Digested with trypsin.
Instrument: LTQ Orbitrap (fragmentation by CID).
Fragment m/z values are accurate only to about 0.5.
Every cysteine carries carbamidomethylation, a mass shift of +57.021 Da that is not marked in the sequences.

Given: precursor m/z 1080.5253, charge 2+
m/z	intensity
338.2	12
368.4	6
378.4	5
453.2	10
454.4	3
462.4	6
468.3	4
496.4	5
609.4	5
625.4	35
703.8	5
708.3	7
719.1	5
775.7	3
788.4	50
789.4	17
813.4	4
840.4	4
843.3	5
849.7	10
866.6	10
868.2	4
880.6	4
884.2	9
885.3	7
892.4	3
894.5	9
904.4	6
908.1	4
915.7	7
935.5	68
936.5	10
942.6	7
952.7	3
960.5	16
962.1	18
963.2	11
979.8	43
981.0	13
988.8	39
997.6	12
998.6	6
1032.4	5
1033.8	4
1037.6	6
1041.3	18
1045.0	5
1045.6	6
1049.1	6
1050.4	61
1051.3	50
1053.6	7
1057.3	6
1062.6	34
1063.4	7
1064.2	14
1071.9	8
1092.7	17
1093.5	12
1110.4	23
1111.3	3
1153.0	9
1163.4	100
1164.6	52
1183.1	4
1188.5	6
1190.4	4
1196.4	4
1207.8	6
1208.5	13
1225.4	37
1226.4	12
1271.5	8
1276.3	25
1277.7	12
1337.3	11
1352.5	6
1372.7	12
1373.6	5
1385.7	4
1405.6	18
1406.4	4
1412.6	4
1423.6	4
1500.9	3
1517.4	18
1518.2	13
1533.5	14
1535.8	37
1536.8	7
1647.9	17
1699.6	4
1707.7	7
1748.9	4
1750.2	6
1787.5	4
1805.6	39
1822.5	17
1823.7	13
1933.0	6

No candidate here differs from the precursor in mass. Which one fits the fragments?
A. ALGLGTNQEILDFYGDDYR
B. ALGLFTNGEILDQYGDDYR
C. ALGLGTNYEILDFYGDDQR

A
Compare the matched b and y ions: 23 for A, 11 for B and 7 for C.

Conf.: 0.90
Peak identities:
| m/z | ion |
|---|---|
| 1163.4 | y9 |
| 935.5 | y7 |
| 1050.4 | y8 |
| 1164.6 | y9+i |
| 788.4 | y6 |
| 1051.3 | y8+i |
| 988.8 | y17²⁺ |
| 1805.6 | y15 |
| 1535.8 | b14 |
| 1225.4 | b12 |
| 625.4 | y5 |
| 1276.3 | y10 |
| 1110.4 | b11 |
| 1405.6 | y11 |
| 1647.9 | y13 |
| 789.4 | y6+i |
| 1092.7 | b11-H2O |
| 1533.5 | y12 |
| 1208.5 | b12-NH3 |
| 997.6 | b10 |
| 1372.7 | b13 |
| 1226.4 | b12+i |
| 338.2 | y2 |
| 936.5 | y7+i |
| 453.2 | y3 |
| 894.5 | y15-H2O²⁺ |
| 884.2 | b9 |
| 1707.7 | b16 |
| 1536.8 | b14+i |
| 1207.8 | b12-H2O |
| 998.6 | b10+i |
| 1032.4 | y8-H2O |
| 1045.0 | y18²⁺ |
| 1373.6 | b13+i |
| 609.4 | b7-H2O |
| 1406.4 | y11+i |
| 1748.9 | y14 |
| 1111.3 | b11+i |